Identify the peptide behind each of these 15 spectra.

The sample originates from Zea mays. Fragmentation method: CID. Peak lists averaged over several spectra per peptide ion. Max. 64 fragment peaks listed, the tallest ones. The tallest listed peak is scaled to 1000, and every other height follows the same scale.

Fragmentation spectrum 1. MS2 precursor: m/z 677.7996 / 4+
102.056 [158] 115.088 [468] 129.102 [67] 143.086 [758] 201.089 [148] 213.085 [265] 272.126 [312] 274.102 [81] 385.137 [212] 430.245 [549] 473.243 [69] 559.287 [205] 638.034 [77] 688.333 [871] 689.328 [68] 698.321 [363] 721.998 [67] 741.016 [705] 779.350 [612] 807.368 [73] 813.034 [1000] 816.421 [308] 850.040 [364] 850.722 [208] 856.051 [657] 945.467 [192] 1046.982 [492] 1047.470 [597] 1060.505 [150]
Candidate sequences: {"AAETDGAGSSGDKDEKEDEKEETGPR": 0.99}
Calculated mass: 2707.1693 Da | Matched intensity: 87% | Order not fixed by the main ion series: G8-E17, T23-G24, P25-R26
Labelled peaks: y4 = 430.245 | y5 = 559.287 | y6 = 688.333 | y7 = 816.421 | y8 = 945.467 | y8 2+ = 473.243 | y9 = 1060.505 | y19 2+ = 1046.982 | y19 3+ = 698.321 | y20 3+ = 721.998 | y21 3+ = 741.016 | y22 3+ = 779.350 | y24 3+ = 856.051 | b2 = 143.086 | b3 = 272.126 | b24 3+ = 813.034 | a2 = 115.088 | internal AE = 201.089 | internal TDG = 274.102 | imm. E = 102.056 | y6 iso1 = 689.328 | y19 2+ iso1 = 1047.470

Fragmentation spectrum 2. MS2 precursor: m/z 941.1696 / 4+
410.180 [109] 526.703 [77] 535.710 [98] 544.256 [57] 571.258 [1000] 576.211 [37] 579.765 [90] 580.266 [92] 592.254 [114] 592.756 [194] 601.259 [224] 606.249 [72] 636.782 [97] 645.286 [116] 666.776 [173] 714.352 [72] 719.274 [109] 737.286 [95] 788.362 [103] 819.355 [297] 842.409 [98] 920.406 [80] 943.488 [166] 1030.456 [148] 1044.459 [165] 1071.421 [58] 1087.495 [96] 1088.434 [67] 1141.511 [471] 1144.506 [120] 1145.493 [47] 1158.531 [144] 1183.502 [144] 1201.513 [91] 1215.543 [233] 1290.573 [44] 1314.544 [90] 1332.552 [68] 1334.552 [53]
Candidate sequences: {"AMSC[Carbamidomethyl]STVYSTLMPC[Carbamidomethyl]LPFVQMGGAMPPQPC[Carbamidomethyl]C[Carbamidomethyl]GGIR": 0.90}
Calculated mass: 3760.6495 Da | Matched intensity: 58% | Order not fixed by the main ion series: A1-V7, Y8-T10, P13-L15, P16-A23, P26-Q27, P28-R34
Labelled peaks: y7 = 819.355 | y7 2+ = 410.180 | y9 = 1044.459 | y10 = 1141.511 | y10 2+ = 571.258 | y11 2+ = 636.782 | y19 2+ = 1030.456 | y22 2+ = 1215.543 | b7 = 737.286 | b10 = 1088.434 | b11 = 1201.513 | b12 = 1332.552 | b7-H2O = 719.274 | b11-H2O = 1183.502 | b12-H2O = 1314.544 | internal PC[Carbamidomethyl]LPFV = 714.352

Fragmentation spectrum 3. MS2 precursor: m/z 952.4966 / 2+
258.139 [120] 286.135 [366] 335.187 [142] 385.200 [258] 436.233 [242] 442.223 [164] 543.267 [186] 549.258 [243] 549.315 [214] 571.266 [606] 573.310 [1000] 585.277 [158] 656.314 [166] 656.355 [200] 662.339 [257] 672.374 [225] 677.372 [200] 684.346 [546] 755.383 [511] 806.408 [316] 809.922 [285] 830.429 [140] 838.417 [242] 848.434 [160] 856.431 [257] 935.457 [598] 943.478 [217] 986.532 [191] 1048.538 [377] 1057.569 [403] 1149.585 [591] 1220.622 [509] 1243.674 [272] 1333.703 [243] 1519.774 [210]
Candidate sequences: {"DAVVGELATLEEQLTTSK": 0.99}
Calculated mass: 1902.9786 Da | Matched intensity: 70% | Order not fixed by the main ion series: D1-V3, T16-K18
Labelled peaks: y3 = 335.187 | y4 = 436.233 | y5 = 549.315 | y6 = 677.372 | y7 = 806.408 | y8 = 935.457 | y9 = 1048.538 | y10 = 1149.585 | y11 = 1220.622 | y12 = 1333.703 | y14 = 1519.774 | y15 2+ = 809.922 | b3 = 286.135 | b4 = 385.200 | b5 = 442.223 | b6 = 571.266 | b7 = 684.346 | b8 = 755.383 | b9 = 856.431 | b9-H2O = 838.417 | a3 = 258.139 | a6 = 543.267 | a7 = 656.355 | precursor-H2O 2+ = 943.478

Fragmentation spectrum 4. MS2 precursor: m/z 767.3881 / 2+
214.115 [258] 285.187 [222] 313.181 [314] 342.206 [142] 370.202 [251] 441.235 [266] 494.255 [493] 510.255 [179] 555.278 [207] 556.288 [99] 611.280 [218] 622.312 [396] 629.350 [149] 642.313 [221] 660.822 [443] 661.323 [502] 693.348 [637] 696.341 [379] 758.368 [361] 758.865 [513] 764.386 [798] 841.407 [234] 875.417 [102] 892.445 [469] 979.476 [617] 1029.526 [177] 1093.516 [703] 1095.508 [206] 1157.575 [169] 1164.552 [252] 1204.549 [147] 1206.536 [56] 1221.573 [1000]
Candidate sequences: {"AAAVGANSQAAQSM[Oxidation]LK": 0.99}
Calculated mass: 1532.7617 Da | Matched intensity: 96% | Order not fixed by the main ion series: S13-K16
Labelled peaks: y4 = 494.255 | y5 = 622.312 | y6 = 693.348 | y7 = 764.386 | y8 = 892.445 | y9 = 979.476 | y10 = 1093.516 | y11 = 1164.552 | y12 = 1221.573 | y12 2+ = 611.280 | y13 2+ = 660.822 | y14 2+ = 696.341 | b3 = 214.115 | b4 = 313.181 | b5 = 370.202 | b6 = 441.235 | b7 = 555.278 | b8 = 642.313 | b10 = 841.407 | y6-CH4SO = 629.350 | y8-NH3 = 875.417 | y10-CH4SO = 1029.526 | y12-CH4SO = 1157.575 | y12-NH3 = 1204.549 | a4 = 285.187 | a5 = 342.206 | precursor-H2O 2+ = 758.368 | precursor-NH3 2+ = 758.865 | b7 iso1 = 556.288 | y13 2+ iso1 = 661.323

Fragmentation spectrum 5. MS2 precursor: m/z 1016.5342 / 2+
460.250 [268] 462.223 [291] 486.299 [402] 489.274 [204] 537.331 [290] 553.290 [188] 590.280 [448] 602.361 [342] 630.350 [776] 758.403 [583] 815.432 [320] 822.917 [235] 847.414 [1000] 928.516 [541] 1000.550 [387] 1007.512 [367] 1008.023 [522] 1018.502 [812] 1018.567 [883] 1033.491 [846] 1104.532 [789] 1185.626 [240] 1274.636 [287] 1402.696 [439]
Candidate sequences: {"ALGFAGLGAGLAWGTVQESAR": 0.90}
Calculated mass: 2031.0538 Da | Matched intensity: 70% | Order not fixed by the main ion series: A1-A5, G6-L7, G8-A9, G14-V16, E18-R21
Labelled peaks: y4 = 462.223 | y5 = 590.280 | y8 = 847.414 | y9 = 1033.491 | y10 = 1104.532 | y12 = 1274.636 | y14 = 1402.696 | b5 = 460.250 | b7 = 630.350 | b9 = 758.403 | b10 = 815.432 | b11 = 928.516 | b13 = 1185.626 | a7 = 602.361 | precursor-H2O 2+ = 1007.512 | precursor-NH3 2+ = 1008.023

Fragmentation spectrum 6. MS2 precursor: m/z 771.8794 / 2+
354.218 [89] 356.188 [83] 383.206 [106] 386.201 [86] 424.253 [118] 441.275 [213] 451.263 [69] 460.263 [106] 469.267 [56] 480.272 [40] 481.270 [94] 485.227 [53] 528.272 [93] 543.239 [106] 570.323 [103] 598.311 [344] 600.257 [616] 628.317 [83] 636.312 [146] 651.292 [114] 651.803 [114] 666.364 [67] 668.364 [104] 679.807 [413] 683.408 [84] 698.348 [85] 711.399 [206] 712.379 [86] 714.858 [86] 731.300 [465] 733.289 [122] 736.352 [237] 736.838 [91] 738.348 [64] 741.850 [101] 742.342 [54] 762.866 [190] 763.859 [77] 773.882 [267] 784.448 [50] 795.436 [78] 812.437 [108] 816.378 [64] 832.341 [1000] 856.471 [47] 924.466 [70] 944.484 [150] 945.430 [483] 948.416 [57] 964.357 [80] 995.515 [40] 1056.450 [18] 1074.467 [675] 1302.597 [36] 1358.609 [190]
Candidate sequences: {"ALGGGLELTMGC[Carbamidomethyl]HAR": 0.99}
Calculated mass: 1541.7443 Da | Matched intensity: 69% | Order not fixed by the main ion series: H13-R15
Labelled peaks: y3 = 383.206 | y4 = 543.239 | y5 = 600.257 | y6 = 731.300 | y7 = 832.341 | y8 = 945.430 | y9 = 1074.467 | y12 2+ = 651.292 | y13 = 1358.609 | y13 2+ = 679.807 | y14 2+ = 736.352 | b5 = 356.188 | b6 = 469.267 | b7 = 598.311 | b8 = 711.399 | b9 = 812.437 | y9-H2O = 1056.450 | b6-H2O = 451.263 | a6 = 441.275 | a7 = 570.323 | a8 = 683.408 | a9 = 784.448 | precursor-H2O 2+ = 762.866 | y12 2+ iso1 = 651.803

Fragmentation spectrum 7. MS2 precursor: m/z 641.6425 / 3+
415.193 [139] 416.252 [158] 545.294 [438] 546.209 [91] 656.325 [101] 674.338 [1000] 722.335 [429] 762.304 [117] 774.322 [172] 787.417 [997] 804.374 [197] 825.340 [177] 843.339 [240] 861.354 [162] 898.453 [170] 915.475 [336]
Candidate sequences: {"DLWEETSFQLEELQR": 0.99}
Calculated mass: 1921.9058 Da | Matched intensity: 81% | Order not fixed by the main ion series: D1-W3, E4-T6, L13-R15
Labelled peaks: y3 = 416.252 | y4 = 545.294 | y5 = 674.338 | y6 = 787.417 | y7 = 915.475 | b3 = 415.193 | b6 = 774.322 | b7 = 861.354 | y5-H2O = 656.325 | y7-NH3 = 898.453 | b7-H2O = 843.339 | internal WEET = 546.209

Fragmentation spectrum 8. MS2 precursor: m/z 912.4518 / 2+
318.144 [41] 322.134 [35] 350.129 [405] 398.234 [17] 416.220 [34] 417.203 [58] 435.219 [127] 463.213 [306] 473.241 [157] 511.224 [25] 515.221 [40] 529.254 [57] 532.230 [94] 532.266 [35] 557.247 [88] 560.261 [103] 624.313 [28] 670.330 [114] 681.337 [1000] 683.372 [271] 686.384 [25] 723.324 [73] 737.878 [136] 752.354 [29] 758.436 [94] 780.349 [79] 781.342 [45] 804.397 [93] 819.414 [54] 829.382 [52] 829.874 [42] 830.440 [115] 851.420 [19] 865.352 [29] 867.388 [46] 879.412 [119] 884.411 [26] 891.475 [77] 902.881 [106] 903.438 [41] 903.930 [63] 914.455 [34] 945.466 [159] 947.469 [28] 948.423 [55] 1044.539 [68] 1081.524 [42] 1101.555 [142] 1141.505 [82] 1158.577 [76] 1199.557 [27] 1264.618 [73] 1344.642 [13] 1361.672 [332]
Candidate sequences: {"ADYLPYGVDFPLGPSGR": 0.99}
Calculated mass: 1822.8890 Da | Matched intensity: 78% | Order not fixed by the main ion series: A1-D2, P11-L12, P14-R17
Labelled peaks: y4 = 416.220 | y5 = 473.241 | y7 = 683.372 | y8 = 830.440 | y9 = 945.466 | y10 = 1044.539 | y11 = 1101.555 | y12 = 1264.618 | y13 = 1361.672 | y13 2+ = 681.337 | y14 2+ = 737.878 | y15 2+ = 819.414 | b3 = 350.129 | b4 = 463.213 | b5 = 560.261 | b6 = 723.324 | b7 = 780.349 | b8 = 879.412 | b10 = 1141.505 | y13-NH3 = 1344.642 | a3 = 322.134 | a4 = 435.219 | a5 = 532.266 | a7 = 752.354 | a8 = 851.420 | precursor-H2O 2+ = 903.438 | precursor-NH3 2+ = 903.930 | internal PYG = 318.144 | internal PYGV = 417.203 | internal PYGVD = 532.230 | b7 iso1 = 781.342

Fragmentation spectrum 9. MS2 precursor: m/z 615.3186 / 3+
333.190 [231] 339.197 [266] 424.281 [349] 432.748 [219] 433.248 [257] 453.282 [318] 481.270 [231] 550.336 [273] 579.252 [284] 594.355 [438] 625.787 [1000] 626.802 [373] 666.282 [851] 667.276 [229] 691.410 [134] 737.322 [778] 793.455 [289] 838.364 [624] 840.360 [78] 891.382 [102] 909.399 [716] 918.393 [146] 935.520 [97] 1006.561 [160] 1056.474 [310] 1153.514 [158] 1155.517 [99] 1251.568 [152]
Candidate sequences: {"AAPALGLPPFATASMDWK": 0.99}
Calculated mass: 1842.9338 Da | Matched intensity: 76% | Order not fixed by the main ion series: A1-G6, M15-D16, W17-K18
Labelled peaks: y2 = 333.190 | y4 = 579.252 | y5 = 666.282 | y6 = 737.322 | y7 = 838.364 | y8 = 909.399 | y9 = 1056.474 | y10 = 1153.514 | y11 2+ = 625.787 | b6 = 481.270 | b7 = 594.355 | b8 = 691.410 | b10 = 935.520 | b11 = 1006.561 | y8-H2O = 891.382 | a6 = 453.282 | internal PALG = 339.197 | y5 iso1 = 667.276

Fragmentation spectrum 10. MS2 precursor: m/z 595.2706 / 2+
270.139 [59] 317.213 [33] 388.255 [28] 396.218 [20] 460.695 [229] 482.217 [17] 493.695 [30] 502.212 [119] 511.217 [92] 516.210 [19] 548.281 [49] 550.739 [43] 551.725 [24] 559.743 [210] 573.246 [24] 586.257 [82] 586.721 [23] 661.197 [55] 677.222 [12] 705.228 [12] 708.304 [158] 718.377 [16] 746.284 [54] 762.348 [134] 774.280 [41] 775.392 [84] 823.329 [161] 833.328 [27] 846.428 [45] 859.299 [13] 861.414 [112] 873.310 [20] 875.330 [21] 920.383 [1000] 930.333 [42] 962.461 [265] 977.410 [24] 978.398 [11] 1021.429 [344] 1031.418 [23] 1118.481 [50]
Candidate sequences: {"APTPDC[Carbamidomethyl]C[Carbamidomethyl]AGLK": 0.99}
Calculated mass: 1188.5267 Da | Matched intensity: 72% | Order not fixed by the main ion series: C7-A8, L10-K11
Labelled peaks: y3 = 317.213 | y5 = 548.281 | y6 = 708.304 | y7 = 823.329 | y8 = 920.383 | y8 2+ = 460.695 | y9 = 1021.429 | y9 2+ = 511.217 | y10 = 1118.481 | y10 2+ = 559.743 | b3 = 270.139 | b5 = 482.217 | b8 = 873.310 | b9 = 930.333 | y9-H2O 2+ = 502.212 | y10-H2O 2+ = 550.739 | precursor-H2O 2+ = 586.257 | internal PDC[Carbamidomethyl]C[Carbamidomethyl]AG = 661.197

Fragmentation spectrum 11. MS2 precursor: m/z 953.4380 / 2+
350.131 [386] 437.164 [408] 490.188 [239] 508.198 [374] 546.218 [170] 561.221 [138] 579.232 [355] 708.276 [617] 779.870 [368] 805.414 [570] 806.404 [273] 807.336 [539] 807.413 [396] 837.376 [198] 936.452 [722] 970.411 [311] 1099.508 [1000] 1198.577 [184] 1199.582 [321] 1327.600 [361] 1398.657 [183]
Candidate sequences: {"AYDSAAEVYMSSFSHIK": 0.99}
Calculated mass: 1904.8615 Da | Matched intensity: 82% | Order not fixed by the main ion series: A1-D3, S11-K17
Labelled peaks: y7 = 805.414 | y8 = 936.452 | y9 = 1099.508 | y10 = 1198.577 | y11 = 1327.600 | y12 = 1398.657 | b3 = 350.131 | b4 = 437.164 | b5 = 508.198 | b6 = 579.232 | b7 = 708.276 | b8 = 807.336 | b9 = 970.411 | b5-H2O = 490.188 | b6-H2O = 561.221 | y7 iso1 = 806.404

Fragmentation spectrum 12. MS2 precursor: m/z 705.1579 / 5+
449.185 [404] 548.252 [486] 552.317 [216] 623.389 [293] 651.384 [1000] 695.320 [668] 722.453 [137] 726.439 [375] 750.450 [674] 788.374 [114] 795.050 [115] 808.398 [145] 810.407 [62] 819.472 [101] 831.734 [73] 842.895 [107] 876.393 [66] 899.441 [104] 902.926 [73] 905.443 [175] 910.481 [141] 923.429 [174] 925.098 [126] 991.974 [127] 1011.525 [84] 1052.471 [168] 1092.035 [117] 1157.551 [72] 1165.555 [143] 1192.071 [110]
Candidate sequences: {"ALRPGGVVC[Carbamidomethyl]TQAESIWLHMHIIEDIFVNC[Carbamidomethyl]R": 0.99}
Calculated mass: 3520.7530 Da | Matched intensity: 81% | Order not fixed by the main ion series: A1-G6, A12-E13, S14-I15, W16-I21, N28-R30
Labelled peaks: y3 = 449.185 | y4 = 548.252 | y5 = 695.320 | y6 = 808.398 | y7 = 923.429 | y8 = 1052.471 | y9 = 1165.555 | y15 2+ = 991.974 | y17 2+ = 1092.035 | y19 2+ = 1192.071 | y19 3+ = 795.050 | b6 = 552.317 | b7 = 651.384 | b8 = 750.450 | b9 = 910.481 | b10 = 1011.525 | b24 3+ = 905.443 | a7 = 623.389 | a8 = 722.453

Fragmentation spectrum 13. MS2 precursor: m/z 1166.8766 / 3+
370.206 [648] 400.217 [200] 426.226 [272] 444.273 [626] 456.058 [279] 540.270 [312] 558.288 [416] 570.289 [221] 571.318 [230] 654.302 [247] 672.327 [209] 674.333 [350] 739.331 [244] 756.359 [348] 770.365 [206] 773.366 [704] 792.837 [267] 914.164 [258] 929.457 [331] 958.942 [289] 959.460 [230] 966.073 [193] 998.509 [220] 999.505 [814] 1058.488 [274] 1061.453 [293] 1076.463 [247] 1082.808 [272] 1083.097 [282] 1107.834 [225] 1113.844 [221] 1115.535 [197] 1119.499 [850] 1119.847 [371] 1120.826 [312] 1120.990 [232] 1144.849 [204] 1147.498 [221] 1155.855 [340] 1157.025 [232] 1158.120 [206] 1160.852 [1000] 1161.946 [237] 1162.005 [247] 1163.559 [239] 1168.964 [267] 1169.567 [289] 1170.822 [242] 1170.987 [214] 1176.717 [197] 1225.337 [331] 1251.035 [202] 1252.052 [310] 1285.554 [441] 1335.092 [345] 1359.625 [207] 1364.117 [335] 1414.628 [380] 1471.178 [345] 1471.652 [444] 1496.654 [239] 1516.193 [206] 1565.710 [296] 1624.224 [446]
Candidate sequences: {"AAINTSNTGVEEAMNWLLSHMDDPDINDPISK": 0.90}
Calculated mass: 3497.6079 Da | Matched intensity: 50% | Order not fixed by the main ion series: I3-N4, T5-S6, E12-A13, M14-S19, M21-D23, P24-D28, P29-K32
Labelled peaks: y4 = 444.273 | y9 = 998.509 | y12 = 1359.625 | y13 = 1496.654 | y19 2+ = 1120.990 | y22 2+ = 1285.554 | y23 2+ = 1335.092 | y26 2+ = 1471.178 | y30 3+ = 1119.499 | b4 = 370.206 | b6 = 558.288 | b7 = 672.327 | b8 = 773.366 | b10 = 929.457 | b11 = 1058.488 | b23 2+ = 1251.035 | y14-H2O = 1565.710 | y20-H2O 2+ = 1147.498 | b6-H2O = 540.270 | b7-H2O = 654.302 | b8-NH3 = 756.359 | b12-H2O = 1169.567 | b20-H2O 2+ = 1061.453 | b30-H2O 2+ = 1624.224 | precursor-H2O 3+ = 1160.852 | internal AINT = 400.217 | y30 3+ iso1 = 1119.847

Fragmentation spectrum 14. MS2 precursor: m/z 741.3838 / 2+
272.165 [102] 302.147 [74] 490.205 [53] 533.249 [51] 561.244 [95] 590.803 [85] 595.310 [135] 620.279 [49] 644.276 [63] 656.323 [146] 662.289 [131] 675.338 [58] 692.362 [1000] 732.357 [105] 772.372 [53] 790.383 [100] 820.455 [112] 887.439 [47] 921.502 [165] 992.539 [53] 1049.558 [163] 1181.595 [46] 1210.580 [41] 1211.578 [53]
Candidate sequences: {"AVMMGATKPPPEPR": 0.99}
Calculated mass: 1480.7530 Da | Matched intensity: 93% | Order not fixed by the main ion series: A1-V2, P10-E12, P13-R14
Labelled peaks: y2 = 272.165 | y5 = 595.310 | y6 = 692.362 | y7 = 820.455 | y8 = 921.502 | y9 = 992.539 | y10 = 1049.558 | y11 2+ = 590.803 | y12 2+ = 656.323 | b3 = 302.147 | b5 = 490.205 | b6 = 561.244 | b7 = 662.289 | b8 = 790.383 | b9 = 887.439 | b12 = 1210.580 | y6-NH3 = 675.338 | b7-H2O = 644.276 | b8-H2O = 772.372 | a6 = 533.249 | b12 iso1 = 1211.578

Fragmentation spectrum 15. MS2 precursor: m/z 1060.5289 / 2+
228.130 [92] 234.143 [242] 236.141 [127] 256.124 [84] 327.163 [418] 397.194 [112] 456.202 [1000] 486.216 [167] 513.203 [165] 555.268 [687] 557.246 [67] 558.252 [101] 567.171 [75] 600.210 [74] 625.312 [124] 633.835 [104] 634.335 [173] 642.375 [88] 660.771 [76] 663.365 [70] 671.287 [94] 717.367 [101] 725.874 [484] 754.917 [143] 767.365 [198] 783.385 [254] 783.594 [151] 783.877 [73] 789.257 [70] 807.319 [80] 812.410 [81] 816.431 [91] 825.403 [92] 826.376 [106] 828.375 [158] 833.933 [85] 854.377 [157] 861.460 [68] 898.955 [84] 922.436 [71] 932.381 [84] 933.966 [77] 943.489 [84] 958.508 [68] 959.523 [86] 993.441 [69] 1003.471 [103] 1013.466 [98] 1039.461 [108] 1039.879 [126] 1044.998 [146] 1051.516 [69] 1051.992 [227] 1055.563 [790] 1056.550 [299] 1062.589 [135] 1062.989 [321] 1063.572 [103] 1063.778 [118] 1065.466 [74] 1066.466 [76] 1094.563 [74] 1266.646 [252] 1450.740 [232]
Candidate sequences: {"[Acetyl]-AAAAEVDPSPNPPPTTASGLSK": 0.99}
Calculated mass: 2119.0433 Da | Matched intensity: 59% | Order not fixed by the main ion series: A1-A3, P8-S9, P10-N11, P14-T15, T16-L20, S21-K22
Labelled peaks: y2 = 234.143 | y7 = 663.365 | y9 = 861.460 | y10 = 958.508 | y11 = 1055.563 | y13 = 1266.646 | y13 2+ = 633.835 | y15 = 1450.740 | y15 2+ = 725.874 | y16 2+ = 783.385 | b3 = 256.124 | b4 = 327.163 | b5 = 456.202 | b6 = 555.268 | b9 = 854.377 | b11 = 1065.466 | y13-NH3 2+ = 625.312 | y15-NH3 2+ = 717.367 | a3 = 228.130 | a9 = 826.376 | precursor-H2O 2+ = 1051.516 | precursor-NH3 2+ = 1051.992 | y16 2+ iso1 = 783.877 | y11 iso1 = 1056.550 | b11 iso1 = 1066.466